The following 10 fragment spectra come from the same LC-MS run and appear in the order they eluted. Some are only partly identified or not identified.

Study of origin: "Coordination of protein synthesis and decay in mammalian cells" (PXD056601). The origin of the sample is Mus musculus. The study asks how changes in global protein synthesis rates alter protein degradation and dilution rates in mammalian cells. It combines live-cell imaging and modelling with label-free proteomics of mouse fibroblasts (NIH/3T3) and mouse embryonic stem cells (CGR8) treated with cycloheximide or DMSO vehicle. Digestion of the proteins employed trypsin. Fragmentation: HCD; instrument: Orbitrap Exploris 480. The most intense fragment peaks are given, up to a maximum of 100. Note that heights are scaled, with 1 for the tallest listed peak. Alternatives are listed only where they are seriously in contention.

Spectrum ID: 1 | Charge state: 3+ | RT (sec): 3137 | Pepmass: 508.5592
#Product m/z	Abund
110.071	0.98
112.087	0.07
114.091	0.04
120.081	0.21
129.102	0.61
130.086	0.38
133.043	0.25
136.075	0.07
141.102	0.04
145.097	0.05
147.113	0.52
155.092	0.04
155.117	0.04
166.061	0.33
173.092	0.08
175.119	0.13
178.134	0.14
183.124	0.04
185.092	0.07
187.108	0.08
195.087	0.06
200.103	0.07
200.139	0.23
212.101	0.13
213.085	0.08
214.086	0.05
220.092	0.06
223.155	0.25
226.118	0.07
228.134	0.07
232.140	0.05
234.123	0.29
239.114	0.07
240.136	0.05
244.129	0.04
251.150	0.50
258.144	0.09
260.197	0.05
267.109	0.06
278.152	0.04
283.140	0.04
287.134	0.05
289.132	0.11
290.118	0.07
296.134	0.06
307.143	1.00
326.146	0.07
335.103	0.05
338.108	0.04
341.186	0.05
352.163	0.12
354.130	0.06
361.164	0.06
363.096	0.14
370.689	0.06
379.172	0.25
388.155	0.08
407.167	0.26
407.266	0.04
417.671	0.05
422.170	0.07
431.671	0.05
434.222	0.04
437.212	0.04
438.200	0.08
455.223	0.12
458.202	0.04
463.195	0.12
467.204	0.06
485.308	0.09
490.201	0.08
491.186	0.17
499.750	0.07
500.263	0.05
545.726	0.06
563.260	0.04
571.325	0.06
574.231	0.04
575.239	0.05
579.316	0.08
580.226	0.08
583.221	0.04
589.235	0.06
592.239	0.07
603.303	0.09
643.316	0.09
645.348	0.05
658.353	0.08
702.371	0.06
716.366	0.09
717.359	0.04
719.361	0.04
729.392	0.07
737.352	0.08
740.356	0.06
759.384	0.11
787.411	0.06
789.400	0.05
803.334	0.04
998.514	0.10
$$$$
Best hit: NIIHGSDSVESAEK with a calcium ion in place of two protons (+37.947 Da) (unlocalised) - 90%
Fragment ions:
immonium H	110.071
y1-18	129.102
y1-17	130.086
y1	147.113
a2	200.139
b2	228.134
y2-18	258.144
b7(2+)	388.155
b8(2+)	431.671
y4	434.222
b10(2+)	545.726
y5	563.260
y11-18(2+)	583.221
b11(2+)	589.235
y11(2+)	592.239

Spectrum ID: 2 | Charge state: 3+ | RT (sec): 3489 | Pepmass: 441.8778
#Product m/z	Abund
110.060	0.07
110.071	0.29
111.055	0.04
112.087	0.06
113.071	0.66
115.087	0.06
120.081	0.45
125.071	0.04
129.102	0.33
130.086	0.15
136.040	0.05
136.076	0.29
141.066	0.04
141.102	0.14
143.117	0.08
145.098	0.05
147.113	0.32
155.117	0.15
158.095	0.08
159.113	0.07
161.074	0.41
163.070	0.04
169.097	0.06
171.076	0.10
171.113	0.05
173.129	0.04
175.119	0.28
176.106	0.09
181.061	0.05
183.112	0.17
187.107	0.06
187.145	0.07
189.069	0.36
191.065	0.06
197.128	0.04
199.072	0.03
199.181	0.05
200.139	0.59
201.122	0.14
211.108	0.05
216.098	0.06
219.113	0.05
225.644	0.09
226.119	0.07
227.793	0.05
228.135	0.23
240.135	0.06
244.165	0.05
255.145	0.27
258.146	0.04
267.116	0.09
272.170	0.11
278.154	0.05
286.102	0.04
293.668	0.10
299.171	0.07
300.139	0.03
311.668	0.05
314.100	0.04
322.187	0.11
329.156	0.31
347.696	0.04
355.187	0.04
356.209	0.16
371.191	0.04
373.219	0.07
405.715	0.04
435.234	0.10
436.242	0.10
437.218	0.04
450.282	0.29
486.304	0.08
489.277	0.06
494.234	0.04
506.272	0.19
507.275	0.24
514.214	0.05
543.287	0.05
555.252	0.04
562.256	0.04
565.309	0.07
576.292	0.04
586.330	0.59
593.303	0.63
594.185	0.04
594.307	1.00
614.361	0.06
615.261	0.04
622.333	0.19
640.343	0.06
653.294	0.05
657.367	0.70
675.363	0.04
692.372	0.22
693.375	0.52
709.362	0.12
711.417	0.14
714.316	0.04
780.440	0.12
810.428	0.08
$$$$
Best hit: D(-h2o)ITSDTSGDFRK - 30%
Fragment ions:
immonium R-17	112.087
immonium F	120.081
y1-18	129.102
y1-17	130.086
y1	147.113
a2	183.112
b2	211.108
y3(2+)	225.644
y5(2+)	311.668
y6(2+)	355.187
y3	450.282
b5	514.214
y4	565.309
b6	615.261
y5	622.333
y6	709.362

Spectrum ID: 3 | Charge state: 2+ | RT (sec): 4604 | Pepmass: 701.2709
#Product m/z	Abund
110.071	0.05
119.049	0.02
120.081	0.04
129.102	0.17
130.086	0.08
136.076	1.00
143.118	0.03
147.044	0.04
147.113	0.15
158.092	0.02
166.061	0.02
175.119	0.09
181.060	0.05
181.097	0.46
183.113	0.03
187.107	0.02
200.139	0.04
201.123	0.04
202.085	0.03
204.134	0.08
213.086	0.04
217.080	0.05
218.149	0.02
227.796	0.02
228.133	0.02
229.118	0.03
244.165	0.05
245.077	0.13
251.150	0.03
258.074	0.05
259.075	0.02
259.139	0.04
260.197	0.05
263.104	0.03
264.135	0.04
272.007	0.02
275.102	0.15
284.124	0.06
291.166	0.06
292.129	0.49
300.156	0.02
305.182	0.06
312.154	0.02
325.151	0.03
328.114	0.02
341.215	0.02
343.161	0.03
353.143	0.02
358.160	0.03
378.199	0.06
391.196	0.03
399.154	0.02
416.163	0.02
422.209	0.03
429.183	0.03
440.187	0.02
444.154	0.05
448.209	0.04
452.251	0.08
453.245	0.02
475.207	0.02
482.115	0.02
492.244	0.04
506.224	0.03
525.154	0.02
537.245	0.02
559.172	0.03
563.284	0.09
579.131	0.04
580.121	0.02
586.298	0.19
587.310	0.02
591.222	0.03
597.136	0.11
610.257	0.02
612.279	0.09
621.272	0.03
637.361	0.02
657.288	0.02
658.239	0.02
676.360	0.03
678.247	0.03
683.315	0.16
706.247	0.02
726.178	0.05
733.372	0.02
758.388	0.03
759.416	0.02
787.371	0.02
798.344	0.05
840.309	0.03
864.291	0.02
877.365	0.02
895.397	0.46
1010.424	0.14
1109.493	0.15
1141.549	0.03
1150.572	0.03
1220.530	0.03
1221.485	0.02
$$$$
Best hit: DELADEIANSSGK with an iron(III) ion in place of three protons (+52.911 Da) (unlocalised) - 90%
Fragment ions:
y1-18	129.102
y1-17	130.086
y1	147.113
y2-17	187.107
y2	204.134
a2	217.080
b2	245.077
y3	291.166
b3	358.160
y4	378.199
y5	492.244
y6	563.284
b5-18	579.131
b5	597.136
y7	676.360
b6	726.178

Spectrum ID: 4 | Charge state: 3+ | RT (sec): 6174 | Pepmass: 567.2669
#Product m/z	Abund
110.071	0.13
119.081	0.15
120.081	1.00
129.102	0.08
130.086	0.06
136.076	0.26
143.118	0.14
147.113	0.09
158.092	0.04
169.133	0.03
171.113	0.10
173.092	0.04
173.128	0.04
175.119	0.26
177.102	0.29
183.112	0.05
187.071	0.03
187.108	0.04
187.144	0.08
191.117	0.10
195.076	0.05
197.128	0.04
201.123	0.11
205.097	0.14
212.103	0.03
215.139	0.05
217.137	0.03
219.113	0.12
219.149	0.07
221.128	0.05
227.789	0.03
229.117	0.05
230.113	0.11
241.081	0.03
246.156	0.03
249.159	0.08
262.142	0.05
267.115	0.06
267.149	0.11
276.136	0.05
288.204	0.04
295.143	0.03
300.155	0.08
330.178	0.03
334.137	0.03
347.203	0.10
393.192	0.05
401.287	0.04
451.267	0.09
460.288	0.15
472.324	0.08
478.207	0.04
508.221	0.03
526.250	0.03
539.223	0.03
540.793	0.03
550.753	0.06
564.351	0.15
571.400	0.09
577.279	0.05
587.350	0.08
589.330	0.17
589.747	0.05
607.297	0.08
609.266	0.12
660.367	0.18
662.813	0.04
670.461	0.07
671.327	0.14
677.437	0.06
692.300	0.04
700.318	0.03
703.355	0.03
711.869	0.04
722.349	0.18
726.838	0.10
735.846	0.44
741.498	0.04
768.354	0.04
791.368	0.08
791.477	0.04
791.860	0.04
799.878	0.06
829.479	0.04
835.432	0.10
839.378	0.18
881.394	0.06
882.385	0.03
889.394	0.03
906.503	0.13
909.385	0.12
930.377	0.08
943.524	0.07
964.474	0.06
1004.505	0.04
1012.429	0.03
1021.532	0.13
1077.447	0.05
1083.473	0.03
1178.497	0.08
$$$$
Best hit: TQEQLASEMAELTAR with a sodium ion in place of a proton (+21.982 Da); the site is not settled - 90%
Fragment ions:
y1-17	158.092
y1	175.119
b2-18	212.103
b2	230.113
y2	246.156
y3-17	330.178
y3	347.203
y4	460.288
y10(2+)	550.753
y5	589.330
y11(2+)	607.297
y6	660.367
y12-17(2+)	662.813
y13-18(2+)	726.838
y13(2+)	735.846
y14-17(2+)	791.368
y14(2+)	799.878
a8	881.394
b8	909.385
y9-17	1012.429
y10-17	1083.473

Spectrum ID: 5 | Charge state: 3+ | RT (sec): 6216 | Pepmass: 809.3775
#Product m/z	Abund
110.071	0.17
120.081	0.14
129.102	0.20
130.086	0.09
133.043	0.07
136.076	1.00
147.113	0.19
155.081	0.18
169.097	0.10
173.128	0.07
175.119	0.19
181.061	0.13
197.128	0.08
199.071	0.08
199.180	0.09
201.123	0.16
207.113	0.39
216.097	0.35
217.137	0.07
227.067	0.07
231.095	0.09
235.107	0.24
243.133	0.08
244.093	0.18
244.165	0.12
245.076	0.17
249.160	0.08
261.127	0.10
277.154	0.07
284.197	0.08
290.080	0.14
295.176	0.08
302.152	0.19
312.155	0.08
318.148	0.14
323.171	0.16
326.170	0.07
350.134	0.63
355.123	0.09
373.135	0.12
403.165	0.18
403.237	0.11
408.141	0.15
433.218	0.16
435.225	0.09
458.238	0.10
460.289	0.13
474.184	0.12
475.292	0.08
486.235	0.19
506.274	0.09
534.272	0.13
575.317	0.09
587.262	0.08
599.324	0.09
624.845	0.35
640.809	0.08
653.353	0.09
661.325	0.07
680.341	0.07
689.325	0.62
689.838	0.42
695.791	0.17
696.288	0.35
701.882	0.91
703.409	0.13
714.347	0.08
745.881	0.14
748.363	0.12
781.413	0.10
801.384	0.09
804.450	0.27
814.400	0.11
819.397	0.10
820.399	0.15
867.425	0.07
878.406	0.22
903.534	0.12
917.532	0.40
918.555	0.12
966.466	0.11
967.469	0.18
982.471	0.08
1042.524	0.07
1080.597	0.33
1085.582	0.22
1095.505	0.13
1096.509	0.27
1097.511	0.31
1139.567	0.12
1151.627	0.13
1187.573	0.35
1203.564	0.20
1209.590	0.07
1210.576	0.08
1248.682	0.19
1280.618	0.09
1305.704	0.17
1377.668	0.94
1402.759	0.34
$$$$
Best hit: unassigned

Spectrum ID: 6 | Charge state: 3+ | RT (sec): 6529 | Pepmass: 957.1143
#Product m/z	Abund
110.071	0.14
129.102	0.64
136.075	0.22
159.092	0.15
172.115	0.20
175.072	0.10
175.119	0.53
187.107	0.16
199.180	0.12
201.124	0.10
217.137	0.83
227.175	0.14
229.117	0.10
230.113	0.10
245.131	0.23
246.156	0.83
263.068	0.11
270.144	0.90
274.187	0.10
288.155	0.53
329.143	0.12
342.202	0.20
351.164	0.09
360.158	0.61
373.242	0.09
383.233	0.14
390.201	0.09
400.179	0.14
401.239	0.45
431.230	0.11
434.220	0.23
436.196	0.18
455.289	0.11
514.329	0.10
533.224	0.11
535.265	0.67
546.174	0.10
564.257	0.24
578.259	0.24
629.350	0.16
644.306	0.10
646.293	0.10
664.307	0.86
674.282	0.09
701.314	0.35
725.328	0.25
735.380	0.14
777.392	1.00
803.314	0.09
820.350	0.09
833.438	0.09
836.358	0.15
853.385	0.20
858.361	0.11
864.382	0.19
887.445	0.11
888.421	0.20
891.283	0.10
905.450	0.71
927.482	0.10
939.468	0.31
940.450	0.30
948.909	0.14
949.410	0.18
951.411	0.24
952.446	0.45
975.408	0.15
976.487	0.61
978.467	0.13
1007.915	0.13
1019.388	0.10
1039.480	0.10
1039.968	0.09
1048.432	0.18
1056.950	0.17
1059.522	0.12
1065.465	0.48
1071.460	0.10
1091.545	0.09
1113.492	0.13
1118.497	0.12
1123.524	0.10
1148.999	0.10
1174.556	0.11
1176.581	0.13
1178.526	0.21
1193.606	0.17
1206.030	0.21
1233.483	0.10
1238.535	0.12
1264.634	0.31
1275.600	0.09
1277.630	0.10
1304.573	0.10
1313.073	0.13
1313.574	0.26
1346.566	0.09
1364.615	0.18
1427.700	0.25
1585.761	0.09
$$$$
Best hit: SSILLDVKPW(diox)DDETDM(ox)AQLETC(cam)VR - 80%
Fragment ions:
immonium W	159.092
b2	175.072
y1	175.119
b3-18	270.144
y2	274.187
b3	288.155
internal LLD	342.202
a4	373.242
b4-18	383.233
b4	401.239
y3	434.220
internal ILLD	455.289
y4	535.265
b6	629.350
y5-18	646.293
y5	664.307
y6	777.392
y7-18	887.445
y7-17	888.421
y7	905.450
y8	976.487
y9-64	1059.522
y17(2+)	1071.460
y9	1123.524
y10-64	1174.556
y11-64	1275.600

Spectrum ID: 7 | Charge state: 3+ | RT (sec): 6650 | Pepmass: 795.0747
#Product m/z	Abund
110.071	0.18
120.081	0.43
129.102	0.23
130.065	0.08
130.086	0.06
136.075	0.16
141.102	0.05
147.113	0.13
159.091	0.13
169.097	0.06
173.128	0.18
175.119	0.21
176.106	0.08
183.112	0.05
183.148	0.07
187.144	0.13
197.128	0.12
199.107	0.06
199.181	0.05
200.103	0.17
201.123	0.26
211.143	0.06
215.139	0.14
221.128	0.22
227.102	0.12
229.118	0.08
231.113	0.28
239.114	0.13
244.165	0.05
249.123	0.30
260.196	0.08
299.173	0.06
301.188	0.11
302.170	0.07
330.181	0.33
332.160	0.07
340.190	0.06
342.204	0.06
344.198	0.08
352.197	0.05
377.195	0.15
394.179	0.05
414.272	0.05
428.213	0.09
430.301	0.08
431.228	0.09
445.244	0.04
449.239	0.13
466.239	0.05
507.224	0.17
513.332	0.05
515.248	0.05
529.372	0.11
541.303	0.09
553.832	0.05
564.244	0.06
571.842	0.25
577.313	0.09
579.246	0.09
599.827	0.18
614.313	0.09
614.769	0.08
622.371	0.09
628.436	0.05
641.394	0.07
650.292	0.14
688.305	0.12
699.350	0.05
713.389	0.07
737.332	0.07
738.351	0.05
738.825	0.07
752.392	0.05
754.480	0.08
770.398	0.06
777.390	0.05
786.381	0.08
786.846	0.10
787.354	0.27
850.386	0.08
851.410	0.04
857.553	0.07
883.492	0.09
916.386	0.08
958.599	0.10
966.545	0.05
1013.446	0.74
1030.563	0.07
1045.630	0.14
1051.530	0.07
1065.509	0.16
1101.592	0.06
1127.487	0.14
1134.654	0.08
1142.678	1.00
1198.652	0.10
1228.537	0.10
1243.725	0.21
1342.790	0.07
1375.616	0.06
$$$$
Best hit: AQVEIITDGEEPAEM(ox)IQVLGPK - 90%
Bond coverage: 14 of 21
Fragment ions:
y1-18	129.102
y1-17	130.086
y1	147.113
b2	200.103
y2	244.165
b3	299.173
y3	301.188
y4	414.272
b4	428.213
y5	513.332
b5	541.303
y11(2+)	599.827
y6	641.394
y7	754.480
y9	1030.563
y10	1101.592
y11-64	1134.654
y11	1198.652

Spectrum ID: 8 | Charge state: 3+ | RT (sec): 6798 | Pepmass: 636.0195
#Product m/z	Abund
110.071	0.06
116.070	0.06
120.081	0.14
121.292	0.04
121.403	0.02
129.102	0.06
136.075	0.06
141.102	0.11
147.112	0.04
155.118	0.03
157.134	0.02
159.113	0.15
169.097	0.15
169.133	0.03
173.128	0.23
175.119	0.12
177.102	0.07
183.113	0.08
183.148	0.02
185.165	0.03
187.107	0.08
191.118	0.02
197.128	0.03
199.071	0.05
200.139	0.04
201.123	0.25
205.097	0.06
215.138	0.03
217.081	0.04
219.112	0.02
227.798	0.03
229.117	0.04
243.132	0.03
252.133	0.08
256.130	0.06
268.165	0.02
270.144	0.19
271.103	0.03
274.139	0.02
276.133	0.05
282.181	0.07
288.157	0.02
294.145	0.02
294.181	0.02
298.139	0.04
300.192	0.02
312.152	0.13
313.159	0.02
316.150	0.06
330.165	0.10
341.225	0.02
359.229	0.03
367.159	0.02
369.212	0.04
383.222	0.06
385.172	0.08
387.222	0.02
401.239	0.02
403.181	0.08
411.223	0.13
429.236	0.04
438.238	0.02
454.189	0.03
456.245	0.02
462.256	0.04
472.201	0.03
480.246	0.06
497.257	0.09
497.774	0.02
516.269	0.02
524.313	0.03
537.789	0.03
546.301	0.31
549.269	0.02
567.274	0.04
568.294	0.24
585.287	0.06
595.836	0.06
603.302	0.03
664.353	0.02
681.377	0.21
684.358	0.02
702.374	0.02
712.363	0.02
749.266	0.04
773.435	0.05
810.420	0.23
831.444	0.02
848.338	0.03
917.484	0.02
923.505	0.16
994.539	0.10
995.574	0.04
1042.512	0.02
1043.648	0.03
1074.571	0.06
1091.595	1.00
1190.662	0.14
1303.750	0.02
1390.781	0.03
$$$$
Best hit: ISSVQ(deam)SIVPALEIANAHR - 90%; or ISSVQSIVPALEIANAHR at M+1 - 5%
Bond coverage: 14 of 17
Fragment ions, taking the likeliest candidate:
immonium H	110.071
internal PA-28	141.102
internal SV-28	159.113
internal PA	169.097
internal VP-28	169.133
a2	173.128
y1	175.119
b2-18	183.113
internal SV	187.107
internal VP	197.128
internal Q(deam)S-18	199.071
b2	201.123
internal LE-28	215.138
internal Q(deam)S	217.081
internal VQ(deam)	229.117
internal LE	243.132
internal SSV-18	256.130
internal VPA	268.165
b3-18	270.144
internal SSV	274.139
internal PAL	282.181
b3	288.157
internal SVQ(deam)-18	298.139
internal SIV	300.192
internal SVQ(deam)	316.150
internal Q(deam)SI	330.165
a4	359.229
b4-18	369.212
b4	387.222
internal SSVQ(deam)	403.181
internal PALE	411.223
internal VQ(deam)SI	429.236
y8(2+)	462.256
y4	497.257
y9(2+)	497.774
b5	516.269
y10-17(2+)	537.789
y10(2+)	546.301
y5	568.294
b6-18	585.287
y11(2+)	595.836
b6	603.302
y6-17	664.353
y6	681.377
y7	810.420
y8	923.505
y9	994.539
y10-17	1074.571
y10	1091.595
y11	1190.662
y12	1303.750
y13	1390.781

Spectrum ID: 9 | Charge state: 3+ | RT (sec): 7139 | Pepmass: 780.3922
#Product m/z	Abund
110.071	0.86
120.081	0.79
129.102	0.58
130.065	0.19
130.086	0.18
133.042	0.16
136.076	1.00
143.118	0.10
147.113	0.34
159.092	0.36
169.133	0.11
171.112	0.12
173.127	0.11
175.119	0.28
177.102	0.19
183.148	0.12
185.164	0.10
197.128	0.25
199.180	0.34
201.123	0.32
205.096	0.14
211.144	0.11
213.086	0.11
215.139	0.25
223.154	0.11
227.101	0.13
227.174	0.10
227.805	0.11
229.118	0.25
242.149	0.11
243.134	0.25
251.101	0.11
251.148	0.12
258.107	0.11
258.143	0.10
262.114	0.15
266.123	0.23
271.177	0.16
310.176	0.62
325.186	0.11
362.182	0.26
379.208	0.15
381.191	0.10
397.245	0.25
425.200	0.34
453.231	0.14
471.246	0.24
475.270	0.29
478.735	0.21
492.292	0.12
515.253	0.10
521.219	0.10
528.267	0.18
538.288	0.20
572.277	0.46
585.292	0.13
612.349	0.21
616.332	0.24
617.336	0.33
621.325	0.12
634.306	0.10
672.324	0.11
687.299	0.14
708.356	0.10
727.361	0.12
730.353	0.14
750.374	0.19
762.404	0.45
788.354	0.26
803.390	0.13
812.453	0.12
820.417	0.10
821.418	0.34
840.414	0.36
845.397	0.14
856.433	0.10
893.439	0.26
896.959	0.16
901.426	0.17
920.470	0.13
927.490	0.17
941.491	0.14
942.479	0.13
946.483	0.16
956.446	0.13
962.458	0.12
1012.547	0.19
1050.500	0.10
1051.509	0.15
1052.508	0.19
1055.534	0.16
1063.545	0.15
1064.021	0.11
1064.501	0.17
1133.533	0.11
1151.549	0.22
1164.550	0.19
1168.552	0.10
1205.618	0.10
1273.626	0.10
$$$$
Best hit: HQILEQ(deam)AVEDYAETVHQLSK - 98%
Bond coverage: 13 of 19
Fragment ions:
immonium H	110.071
y1-18	129.102
y1-17	130.086
immonium Y	136.076
y1	147.113
b2	266.123
b3-17	362.182
b3	379.208
b4-17	475.270
b4	492.292
y5	612.349
b5	621.325
b6	750.374
b7-18	803.390
y7	812.453
b7	821.418
b8	920.470
y8	941.491
y9	1012.547
b10	1164.550
y11-17	1273.626

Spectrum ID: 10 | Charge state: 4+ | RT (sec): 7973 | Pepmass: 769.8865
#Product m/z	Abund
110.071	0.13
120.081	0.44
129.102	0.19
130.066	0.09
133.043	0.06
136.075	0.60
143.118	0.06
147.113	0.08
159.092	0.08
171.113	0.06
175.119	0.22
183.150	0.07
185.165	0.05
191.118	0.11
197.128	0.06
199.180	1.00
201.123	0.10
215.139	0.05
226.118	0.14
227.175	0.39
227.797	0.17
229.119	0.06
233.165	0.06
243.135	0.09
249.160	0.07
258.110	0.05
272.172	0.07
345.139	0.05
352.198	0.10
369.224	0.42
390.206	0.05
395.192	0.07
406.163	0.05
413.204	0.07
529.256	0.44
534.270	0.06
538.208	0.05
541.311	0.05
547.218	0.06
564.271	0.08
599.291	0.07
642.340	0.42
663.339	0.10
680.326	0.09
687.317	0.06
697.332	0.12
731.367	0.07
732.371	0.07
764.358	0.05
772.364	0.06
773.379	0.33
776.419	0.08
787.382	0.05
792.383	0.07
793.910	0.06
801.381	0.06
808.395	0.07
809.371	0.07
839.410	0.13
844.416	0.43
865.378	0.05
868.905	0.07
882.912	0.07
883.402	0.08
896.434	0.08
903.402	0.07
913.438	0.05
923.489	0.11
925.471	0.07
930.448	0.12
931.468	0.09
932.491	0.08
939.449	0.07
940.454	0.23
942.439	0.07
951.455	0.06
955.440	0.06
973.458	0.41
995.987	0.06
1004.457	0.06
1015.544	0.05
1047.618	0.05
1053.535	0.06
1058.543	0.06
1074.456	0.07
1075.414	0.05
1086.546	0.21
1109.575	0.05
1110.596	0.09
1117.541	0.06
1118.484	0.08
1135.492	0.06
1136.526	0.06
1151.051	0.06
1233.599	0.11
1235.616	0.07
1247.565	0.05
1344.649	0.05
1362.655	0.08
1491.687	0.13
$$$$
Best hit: LLYGTEVHTDTNKIEEFLEAMLC(cam)PPR - 99%
Bond coverage: 16 of 25
Fragment ions:
immonium H	110.071
immonium F	120.081
immonium C(cam)	133.043
immonium Y	136.075
y1	175.119
a2	199.180
internal EV-28	201.123
internal IE-28	215.139
b2	227.175
internal EV	229.119
internal IE	243.135
y2	272.172
y3-17	352.198
y3	369.224
internal EEF	406.163
y4	529.256
y5	642.340
y6	773.379
b7	776.419
y7	844.416
y23(3+)	896.434
y8-18	955.440
y8	973.458
b17(2+)	995.987
y9	1086.546
y19(2+)	1151.051
y10	1233.599
b12	1344.649
y11	1362.655
y12	1491.687